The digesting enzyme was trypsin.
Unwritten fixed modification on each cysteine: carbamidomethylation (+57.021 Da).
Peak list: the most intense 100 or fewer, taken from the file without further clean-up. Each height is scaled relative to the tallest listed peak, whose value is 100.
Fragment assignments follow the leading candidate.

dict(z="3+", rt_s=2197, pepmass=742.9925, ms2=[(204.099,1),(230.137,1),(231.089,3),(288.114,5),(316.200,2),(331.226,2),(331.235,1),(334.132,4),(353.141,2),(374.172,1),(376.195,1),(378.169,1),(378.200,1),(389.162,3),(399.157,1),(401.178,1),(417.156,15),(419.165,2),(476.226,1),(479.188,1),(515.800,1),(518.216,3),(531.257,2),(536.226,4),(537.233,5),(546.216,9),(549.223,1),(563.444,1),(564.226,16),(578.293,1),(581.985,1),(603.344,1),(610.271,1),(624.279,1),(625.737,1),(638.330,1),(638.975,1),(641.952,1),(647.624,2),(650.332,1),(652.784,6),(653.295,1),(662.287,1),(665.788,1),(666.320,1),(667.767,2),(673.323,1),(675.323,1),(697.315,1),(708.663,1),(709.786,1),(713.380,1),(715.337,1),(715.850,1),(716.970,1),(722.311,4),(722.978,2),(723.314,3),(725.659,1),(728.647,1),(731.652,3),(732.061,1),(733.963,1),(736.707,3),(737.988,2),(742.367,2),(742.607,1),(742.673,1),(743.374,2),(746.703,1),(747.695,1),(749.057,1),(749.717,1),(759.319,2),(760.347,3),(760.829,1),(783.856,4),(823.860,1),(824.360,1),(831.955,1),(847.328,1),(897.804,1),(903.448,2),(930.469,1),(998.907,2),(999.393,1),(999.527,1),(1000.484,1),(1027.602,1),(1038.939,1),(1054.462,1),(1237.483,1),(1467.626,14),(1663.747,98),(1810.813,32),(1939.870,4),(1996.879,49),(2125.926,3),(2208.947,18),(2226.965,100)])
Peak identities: 331.235 -> y3, 903.448 -> y8, 624.279 -> y11++, 652.784 -> y12++, 1467.626 -> y13, 783.856 -> y14++, 1663.747 -> y15, 1810.813 -> y16, 1939.870 -> y17, 1996.879 -> y18, 2125.926 -> y19, 288.114 -> b3, 417.156 -> b4, 564.226 -> b5, 760.347 -> b7, 823.860 -> y15-NH3++, 1054.462 -> y19-H2O++, 546.216 -> b5-H2O, 389.162 -> a4, 2226.965 -> precursor, 531.257 -> int PVYGN, 824.360 -> y15-NH3++ isotope
Matches: {"TEGEFPVYGNDDDRADDIAK": "90%"}
Calculated mass: 2225.9713 Da | Mass error: -7.0 ppm | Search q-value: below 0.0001 | Neutral mass: 2225.956 Da | Stretches of unproven order: N10-D12, D13-D17, I18-K20